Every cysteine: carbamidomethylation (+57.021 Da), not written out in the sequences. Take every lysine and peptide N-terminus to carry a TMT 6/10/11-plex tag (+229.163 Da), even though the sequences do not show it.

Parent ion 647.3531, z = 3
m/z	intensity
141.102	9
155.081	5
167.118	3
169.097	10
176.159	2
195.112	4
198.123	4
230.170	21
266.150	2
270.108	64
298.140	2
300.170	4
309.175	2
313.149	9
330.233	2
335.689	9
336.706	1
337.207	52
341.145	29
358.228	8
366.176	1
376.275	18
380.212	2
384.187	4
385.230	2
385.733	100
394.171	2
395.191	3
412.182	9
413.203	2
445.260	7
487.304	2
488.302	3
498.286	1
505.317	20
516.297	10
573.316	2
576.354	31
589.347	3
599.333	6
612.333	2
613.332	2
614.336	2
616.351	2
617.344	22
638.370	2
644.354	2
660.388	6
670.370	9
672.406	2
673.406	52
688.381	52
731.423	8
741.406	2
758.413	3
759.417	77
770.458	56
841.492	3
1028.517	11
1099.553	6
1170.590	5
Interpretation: QSATAAPGDAAPPAEK (near certain, 99%)
Modified residues: only the fixed ones
Molecular formula: C78[13C]8H140N20[15N]2O28
Calculated mass: 1939.0417 Da
Mass error: -2.2 ppm
Matched intensity: 92%
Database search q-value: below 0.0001
Protein: Serine/threonine-protein phosphatase 1 regulatory subunit 10 (Ppp1r10, Q80W00)
Observed mass: 1939.037 Da
Fragment matches:
* 385.73 = y5^2
* 759.42 = b6
* 270.11 = internal PGD
* 770.46 = y5
* 688.38 = b5
* 337.21 = y4^2
* 673.41 = y4
* 576.35 = y3
* 341.15 = internal APGD
* 617.34 = b4
* 230.17 = tag ion
* 505.32 = y2
* 376.28 = y1
* 1028.52 = b9
* 169.10 = internal AP
* 516.30 = b3
* 141.10 = internal AP-CO
* 412.18 = internal PGDAA
* 670.37 = b5-H2O
* 358.23 = b1
* 731.42 = a6
* 445.26 = b2
* 1099.55 = b10
* 599.33 = b4-H2O
* 660.39 = a5
* 1170.59 = b11
* 155.08 = internal PG
* 195.11 = internal PP
* 395.19 = internal PPAE
* 589.35 = a4
* 488.30 = a3
* 841.49 = y6
* 167.12 = internal PP-CO
* 741.41 = b6-H2O
* 266.15 = internal APP
* 487.30 = y2-H2O
* 298.14 = internal PAE
* 330.23 = a1
* 498.29 = b3-H2O

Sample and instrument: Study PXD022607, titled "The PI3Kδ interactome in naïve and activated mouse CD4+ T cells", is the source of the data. The sample originates from Mus musculus. Sample conditions: material: CD4+ T cell blasts; extract: streptavidin affinity purification; mixed: p110δ-AviTag vs control pull-down, unstimulated vs TCR-stimulated. Proteolysis: trypsin. Spectra were acquired by HCD fragmentation; the instrument was Q Exactive Plus.